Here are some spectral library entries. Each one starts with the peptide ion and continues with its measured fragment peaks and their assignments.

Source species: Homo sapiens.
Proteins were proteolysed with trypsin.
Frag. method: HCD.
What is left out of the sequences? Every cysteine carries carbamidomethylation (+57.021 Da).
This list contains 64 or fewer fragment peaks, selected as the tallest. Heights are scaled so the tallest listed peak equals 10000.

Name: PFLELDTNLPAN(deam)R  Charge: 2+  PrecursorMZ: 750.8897
-----
101.071 : 786
120.081 : 2934 imm(F)
136.075 : 1995
143.117 : 2028
155.127 : 916
157.133 : 748
171.113 : 1588
173.128 : 1046
175.118 : 1413 y1
185.127 : 1532
187.144 : 3400
199.180 : 753
201.123 : 1877
215.139 : 1504
217.133 : 4226 a2
230.112 : 1261
233.164 : 679
240.134 : 1602
243.133 : 607
245.128 : 4534 b2
258.144 : 2745
261.158 : 639
284.161 : 946
290.145 : 970 y2
315.166 : 913
325.223 : 882
353.219 : 1307
354.177 : 709
355.196 : 630
358.212 : 1806 b3
445.280 : 1016
458.236 : 3409 y4
475.286 : 1096
487.254 : 2246 b4
508.264 : 1577
565.290 : 879
571.324 : 713 y5
580.284 : 910
600.337 : 957 b5
661.364 : 953
667.834 : 679
685.366 : 696 y6
715.368 : 835 b6
741.414 : 722
741.887 : 1112 prec-H2O^2+
742.442 : 1511
786.406 : 1949 y7
789.425 : 846
841.400 : 1518
901.436 : 3808 y8
942.562 : 758
985.533 : 926
986.022 : 717
1014.517 : 2748 y9
1015.519 : 10000
1029.594 : 3093
1056.490 : 1062
1128.661 : 963
1129.560 : 2263
1143.561 : 2812 y10
1256.647 : 3155 y11
1286.734 : 927
1329.665 : 698
1403.703 : 1036 y12
-----
Confidence in the match: high, 99%